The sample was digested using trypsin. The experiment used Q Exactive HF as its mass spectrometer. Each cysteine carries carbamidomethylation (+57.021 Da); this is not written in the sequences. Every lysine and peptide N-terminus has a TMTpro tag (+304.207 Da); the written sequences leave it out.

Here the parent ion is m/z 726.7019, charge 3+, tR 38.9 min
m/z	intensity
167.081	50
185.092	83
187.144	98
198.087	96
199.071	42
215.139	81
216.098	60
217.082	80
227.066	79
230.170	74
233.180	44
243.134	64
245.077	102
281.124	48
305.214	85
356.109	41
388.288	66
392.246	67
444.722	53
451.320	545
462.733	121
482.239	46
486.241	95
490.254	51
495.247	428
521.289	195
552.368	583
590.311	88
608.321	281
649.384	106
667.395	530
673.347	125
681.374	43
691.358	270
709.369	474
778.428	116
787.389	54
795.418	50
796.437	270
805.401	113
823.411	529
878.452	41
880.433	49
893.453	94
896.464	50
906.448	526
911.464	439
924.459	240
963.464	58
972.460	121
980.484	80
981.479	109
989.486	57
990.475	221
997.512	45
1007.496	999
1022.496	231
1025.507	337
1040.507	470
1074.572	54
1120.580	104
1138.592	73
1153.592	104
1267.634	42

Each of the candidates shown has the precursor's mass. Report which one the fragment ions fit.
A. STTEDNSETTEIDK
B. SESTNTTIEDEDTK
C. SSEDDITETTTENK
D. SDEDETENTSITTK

Candidate B, SESTNTTIEDEDTK.

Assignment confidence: high
What each peak is: 187.144 (int. TI-CO), 198.087 (int. TN-H2O), 199.071 (int. ES-H2O), 215.139 (int. TI), 216.098 (int. TN), 217.082 (int. ES), 227.066 (int. ED-H2O), 243.134 (int. IE), 245.077 (int. ED), 305.214 (intact tag), 392.246 (b1+), 451.320 (y1+), 521.289 (b2+), 552.368 (y2+), 590.311 (b3-H2O+), 608.321 (b3+), 649.384 (y3-H2O+), 667.395 (y3+), 681.374 (a4+), 691.358 (b4-H2O+), 709.369 (b4+), 778.428 (y4-H2O+), 795.418 (a5+), 796.437 (y4+), 805.401 (b5-H2O+), 823.411 (b5+), 893.453 (y5-H2O+), 896.464 (a6+), 906.448 (b6-H2O+), 911.464 (y5+), 924.459 (b6+), 997.512 (a7+), 1007.496 (b7-H2O+), 1022.496 (y6-H2O+), 1025.507 (b7+), 1040.507 (y6+), 1120.580 (b8-H2O+), 1138.592 (b8+), 1153.592 (y7+), 1267.634 (b9+)